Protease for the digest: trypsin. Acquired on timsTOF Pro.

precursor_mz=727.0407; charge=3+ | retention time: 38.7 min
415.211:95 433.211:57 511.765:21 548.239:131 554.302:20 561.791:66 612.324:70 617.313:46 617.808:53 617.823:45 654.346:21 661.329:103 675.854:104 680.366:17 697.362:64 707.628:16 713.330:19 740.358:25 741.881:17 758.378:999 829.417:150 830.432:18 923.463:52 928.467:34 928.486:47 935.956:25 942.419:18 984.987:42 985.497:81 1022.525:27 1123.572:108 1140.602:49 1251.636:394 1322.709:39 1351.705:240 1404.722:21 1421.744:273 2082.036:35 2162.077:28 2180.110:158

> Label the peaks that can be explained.
433.211 y5, 548.239 y6, 661.329 y7, 758.378 y8, 829.417 y9, 415.211 y9^2, 928.486 y10, 741.881 y15^2, 984.987 y19^2, 2082.036 y20, 697.362 b6, 923.463 b8, 1022.525 b9, 511.765 b9^2, 1123.572 b10, 1251.636 b11, 675.854 b12^2, 1421.744 b13, 740.358 y8-18, 617.313 b11-18^2, 617.808 b11-17^2, 1404.722 b13-17, 654.346 int PEVTQV, 985.497 y19^2+i

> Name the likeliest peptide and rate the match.
PLVYSHPEVTQVAPLDGSGGR (confidence 99%)

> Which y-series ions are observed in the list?
y5, y6, y7, y8, y9, y10, y15, y19 and y20.